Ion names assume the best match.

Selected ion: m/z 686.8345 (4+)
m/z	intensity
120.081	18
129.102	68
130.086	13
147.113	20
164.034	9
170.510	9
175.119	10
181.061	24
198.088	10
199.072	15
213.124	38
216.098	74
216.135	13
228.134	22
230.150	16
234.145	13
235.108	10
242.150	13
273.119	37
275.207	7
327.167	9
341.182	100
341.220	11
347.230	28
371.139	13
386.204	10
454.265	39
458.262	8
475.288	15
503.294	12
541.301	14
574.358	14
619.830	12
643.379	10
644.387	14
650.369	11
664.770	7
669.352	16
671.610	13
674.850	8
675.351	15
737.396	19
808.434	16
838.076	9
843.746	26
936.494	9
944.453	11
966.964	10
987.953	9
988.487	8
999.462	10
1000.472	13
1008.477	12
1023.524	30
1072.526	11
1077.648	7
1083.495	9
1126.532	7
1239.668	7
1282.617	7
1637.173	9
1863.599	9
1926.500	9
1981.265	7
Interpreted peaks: {"y1 +K": 147.113, "y2 +K": 275.207, "y4 +NN": 503.294, "y5 +F": 650.369, "y6 +S": 737.396, "y7 +A": 808.434, "y8 +Q": 936.494, "y9 +S": 1023.524, "y11^2+ +SK": 619.830, "y17^2+": 1008.477, "y18^2+ +K": 1072.526, "y22^3+": 843.746, "b2 +SQ": 216.098, "y1-H2O": 129.102, "y1-NH3": 130.086, "y12-H2O^2+": 674.850, "y12-NH3^2+": 675.351, "y17-H2O^2+": 999.462, "b2-H2O": 198.088, "b2-NH3": 199.072, "internal-QSG": 273.119, "internal-SGQI": 386.204, "imm F": 120.081}
Matches:
1) SQSGQIKEEDFEQSKSQASFNNKK - 99%
Mods: none; Molecular formula: C115H182N34O44; Monoisotopic mass: 2743.3049 Da; Backbone bonds with an ion: 12 of 23; Protein match: Transcription factor 20 (TCF20, Q9UGU0); Species: Homo sapiens; Neutral mass: 2743.309 Da; Residues the ladder does not order: S1-Q2, S3-I6, E8-Q13, S14-K15

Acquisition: This one is from Homo sapiens. Recorded for this sample: clinical group: histologically normal; time: fetal; material: ovary; extract: basic reversed-phase peptide fractionation; method: basic reversed-phase fractionation, LTQ Orbitrap Elite; fraction: 21. Enzymatic digestion was performed using trypsin. Fragmentation method: HCD.